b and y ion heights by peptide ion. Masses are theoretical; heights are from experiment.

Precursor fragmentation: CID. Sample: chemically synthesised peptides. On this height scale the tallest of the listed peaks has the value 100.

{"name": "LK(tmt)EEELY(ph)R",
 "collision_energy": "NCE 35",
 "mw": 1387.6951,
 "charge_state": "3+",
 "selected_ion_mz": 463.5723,
 "mz": [175.119, 236.178, 266.120, 300.700, 330.641, 365.221, 395.163, 418.149, 429.742, 471.349, 486.284, 531.233, 600.392, 607.799, 638.313, 660.275, 729.434, 789.318, 858.477, 918.360],
 "abundance": [19.0, 13.0, 7.0, 25.0, 15.0, 71.0, 15.0, 87.0, 67.0, 97.0, 19.0, 100.0, 42.0, 7.0, 14.0, 40.0, 13.0, 7.0, 3.0, 4.0],
 "assignment": ["y1", "b2²⁺", "y3²⁺", "b3²⁺", "y4²⁺", "b4²⁺", "y5²⁺", "y2", "b5²⁺", "b2", "b6²⁺", "y3", "b3", "b7²⁺", "y7²⁺", "y4", "b4", "y5", "b5", "y6"]}

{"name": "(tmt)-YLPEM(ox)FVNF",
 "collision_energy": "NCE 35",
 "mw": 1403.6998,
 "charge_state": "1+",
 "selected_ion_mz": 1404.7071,
 "mz": [393.234, 506.318, 603.370, 732.413, 879.448, 899.397, 1012.481, 1026.517, 1125.585, 1239.628],
 "abundance": [3.0, 23.0, 2.0, 21.0, 10.0, 26.0, 28.0, 27.0, 48.0, 100.0],
 "assignment": ["b1", "b2", "b3", "b4", "b5", "y7", "y8", "b6", "b7", "b8"]}

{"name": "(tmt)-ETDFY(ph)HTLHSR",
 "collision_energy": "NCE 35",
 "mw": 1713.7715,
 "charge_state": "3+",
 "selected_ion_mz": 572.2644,
 "mz": [175.119, 262.151, 307.174, 359.213, 375.704, 399.210, 460.260, 497.219, 512.294, 551.726, 575.287, 602.250, 613.342, 628.266, 658.792, 678.790, 722.356, 727.321, 750.401, 770.837, 965.385, 1102.444, 1316.576],
 "abundance": [15.0, 16.0, 2.0, 23.0, 64.0, 40.0, 9.0, 9.0, 55.0, 100.0, 11.0, 28.0, 68.0, 2.0, 13.0, 15.0, 23.0, 16.0, 15.0, 24.0, 26.0, 1.0, 2.0],
 "assignment": ["y1", "y2", "y5²⁺", "b1", "y6²⁺", "y3", "b2", "y7²⁺", "y4", "b6²⁺", "b3", "b7²⁺", "y5", "y9²⁺", "b8²⁺", "y10²⁺", "b4", "b9²⁺", "y6", "b10²⁺", "b5", "b6", "b8"]}

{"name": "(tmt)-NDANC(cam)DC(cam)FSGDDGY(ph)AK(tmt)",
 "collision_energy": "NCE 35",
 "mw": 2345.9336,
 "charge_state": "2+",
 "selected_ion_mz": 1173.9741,
 "mz": [344.213, 376.276, 447.313, 459.240, 530.277, 644.320, 690.343, 747.364, 804.351, 852.318, 862.391, 919.378, 944.858, 977.418, 1002.371, 1034.439, 1079.408, 1121.471, 1226.477, 1268.540, 1313.509, 1370.530, 1428.570, 1485.557, 1543.597, 1600.584, 1657.606, 1703.628, 1817.671, 1888.708, 1900.635, 1971.672],
 "abundance": [2.0, 10.0, 7.0, 29.0, 6.0, 8.0, 2.0, 100.0, 6.0, 2.0, 49.0, 82.0, 2.0, 5.0, 1.0, 14.0, 14.0, 17.0, 14.0, 7.0, 11.0, 5.0, 16.0, 49.0, 5.0, 79.0, 2.0, 2.0, 3.0, 16.0, 4.0, 8.0],
 "assignment": ["b1", "y1", "y2", "b2", "b3", "b4", "y3", "y4", "b5", "y12²⁺", "y5", "b6", "y14²⁺", "y6", "y15²⁺", "y7", "b7", "y8", "b8", "y9", "b9", "b10", "y10", "b11", "y11", "b12", "b13", "y12", "y13", "y14", "b14", "b15"]}

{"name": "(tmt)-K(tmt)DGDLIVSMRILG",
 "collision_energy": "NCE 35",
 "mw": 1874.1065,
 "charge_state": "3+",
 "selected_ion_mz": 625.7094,
 "mz": [229.658, 294.218, 302.207, 351.731, 380.242, 388.228, 437.755, 458.309, 494.297, 501.312, 550.839, 558.826, 587.428, 589.349, 600.374, 643.890, 644.850, 676.381, 702.455, 709.410, 775.449, 787.460, 844.003, 874.503, 888.534, 987.588, 1001.618, 1100.672, 1173.666, 1288.693],
 "abundance": [4.0, 3.0, 1.0, 45.0, 3.0, 2.0, 100.0, 2.0, 24.0, 1.0, 41.0, 2.0, 6.0, 6.0, 19.0, 8.0, 2.0, 14.0, 2.0, 5.0, 26.0, 2.0, 2.0, 2.0, 10.0, 2.0, 38.0, 2.0, 14.0, 1.0],
 "assignment": ["y4²⁺", "b1²⁺", "y3", "b2²⁺", "b3²⁺", "y7²⁺", "b4²⁺", "y4", "b5²⁺", "y9²⁺", "b6²⁺", "y10²⁺", "b1", "y5", "b7²⁺", "b8²⁺", "y12²⁺", "y6", "b2", "b9²⁺", "y7", "b10²⁺", "b11²⁺", "b4", "y8", "b5", "y9", "b6", "y11", "y12"]}